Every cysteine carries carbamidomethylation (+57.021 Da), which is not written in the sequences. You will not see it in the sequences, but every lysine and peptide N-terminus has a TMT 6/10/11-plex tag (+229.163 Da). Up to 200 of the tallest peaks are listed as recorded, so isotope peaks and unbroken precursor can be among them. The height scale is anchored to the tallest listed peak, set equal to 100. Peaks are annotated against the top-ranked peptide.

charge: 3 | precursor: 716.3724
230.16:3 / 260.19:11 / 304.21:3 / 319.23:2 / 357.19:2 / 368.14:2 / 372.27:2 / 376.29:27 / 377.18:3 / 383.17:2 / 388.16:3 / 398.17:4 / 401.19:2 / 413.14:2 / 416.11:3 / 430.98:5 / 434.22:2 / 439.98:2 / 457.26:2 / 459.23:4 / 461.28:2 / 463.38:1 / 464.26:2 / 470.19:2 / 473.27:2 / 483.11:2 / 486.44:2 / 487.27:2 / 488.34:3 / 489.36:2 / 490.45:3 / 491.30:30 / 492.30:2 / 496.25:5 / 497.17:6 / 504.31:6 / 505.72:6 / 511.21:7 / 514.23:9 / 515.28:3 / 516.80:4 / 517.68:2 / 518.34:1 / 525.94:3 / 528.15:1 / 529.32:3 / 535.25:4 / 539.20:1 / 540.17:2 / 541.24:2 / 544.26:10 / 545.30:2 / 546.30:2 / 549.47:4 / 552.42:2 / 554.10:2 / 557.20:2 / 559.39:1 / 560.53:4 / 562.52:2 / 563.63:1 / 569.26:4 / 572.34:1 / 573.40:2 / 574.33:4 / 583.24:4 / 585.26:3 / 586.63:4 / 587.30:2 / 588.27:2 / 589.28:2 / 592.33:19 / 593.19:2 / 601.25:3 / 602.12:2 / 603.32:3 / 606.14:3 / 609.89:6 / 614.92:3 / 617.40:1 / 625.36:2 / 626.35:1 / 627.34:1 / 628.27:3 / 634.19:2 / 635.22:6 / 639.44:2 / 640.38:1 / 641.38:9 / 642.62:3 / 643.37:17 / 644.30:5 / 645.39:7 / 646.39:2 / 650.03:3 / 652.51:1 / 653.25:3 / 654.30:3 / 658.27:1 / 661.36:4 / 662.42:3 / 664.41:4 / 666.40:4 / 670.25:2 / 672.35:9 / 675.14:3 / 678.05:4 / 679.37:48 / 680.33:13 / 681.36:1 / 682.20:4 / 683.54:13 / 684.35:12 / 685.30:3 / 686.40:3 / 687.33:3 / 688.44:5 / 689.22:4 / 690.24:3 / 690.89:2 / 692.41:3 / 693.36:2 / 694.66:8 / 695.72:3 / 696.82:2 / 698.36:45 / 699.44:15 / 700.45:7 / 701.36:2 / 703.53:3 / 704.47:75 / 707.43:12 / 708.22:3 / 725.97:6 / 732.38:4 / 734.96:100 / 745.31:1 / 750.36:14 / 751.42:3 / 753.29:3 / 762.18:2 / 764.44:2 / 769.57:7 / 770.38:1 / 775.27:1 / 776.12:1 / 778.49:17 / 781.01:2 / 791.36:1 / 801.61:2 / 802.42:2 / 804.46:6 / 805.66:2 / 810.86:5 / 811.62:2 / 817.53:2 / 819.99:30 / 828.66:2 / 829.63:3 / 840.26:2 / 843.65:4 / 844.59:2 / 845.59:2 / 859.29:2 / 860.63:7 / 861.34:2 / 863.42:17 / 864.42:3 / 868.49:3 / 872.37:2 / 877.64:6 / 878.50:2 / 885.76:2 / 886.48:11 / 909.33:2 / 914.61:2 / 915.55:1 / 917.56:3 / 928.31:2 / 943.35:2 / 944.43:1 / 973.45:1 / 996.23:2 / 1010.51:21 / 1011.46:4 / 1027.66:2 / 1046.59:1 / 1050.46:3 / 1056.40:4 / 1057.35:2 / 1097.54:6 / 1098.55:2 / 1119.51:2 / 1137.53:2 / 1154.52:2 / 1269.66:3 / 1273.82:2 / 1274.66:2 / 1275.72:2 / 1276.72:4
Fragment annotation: 376.29 = y1 +K, 491.30 = y2 +D, 592.33 = y3 +T, 679.37 = y4 +S, 750.36 = y5 +A, 1050.46 = y8 +GDQ, 544.26 = b3 +VQS, 645.39 = b4 +T, 863.42 = b6 +AF, 1010.51 = b7 +F, 1097.54 = b8 +S, 1269.66 = b10 +GD, 734.96 = b12++ +QA, 778.49 = b13++ +S, 886.48 = b15++ +TD, 574.33 = y3-H2O, 661.36 = y4-H2O, 732.38 = y5-H2O, 707.43 = y11-H2O++, 698.36 = b5-H2O, 819.99 = b14-H2O++, 377.18 = y1 M+1, 492.30 = y2 M+1, 545.30 = b3 M+1, 593.19 = y3 M+1, 646.39 = b4 M+1, 680.33 = y4 M+1, 751.42 = y5 M+1, 864.42 = b6 M+1, 1011.46 = b7 M+1, 1098.55 = b8 M+1
Top hit: VQSTAFFSGDQASTDK
Match confidence: 99%
PTMs: only the fixed ones
Mass error: +0.3 ppm
Backbone bonds with an ion: 11 of 15
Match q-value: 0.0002
Taxon: Homo sapiens

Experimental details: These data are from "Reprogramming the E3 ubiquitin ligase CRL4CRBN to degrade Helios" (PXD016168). Species: Homo sapiens. The sample: run type: fraction series; strain: Jurkat; material: cells; health: T-cell acute lymphoblastic leukemia cell line; time: 4 hours; tmt channels: vehicle (DMSO) x3, ALV1 1 µM, ALV2 1 µM; fraction: 1. Digestion protease: trypsin. Peptides were fragmented with CID and the spectra were recorded on Orbitrap Fusion Lumos. Expect fragment mass errors of up to 0.5 m/z.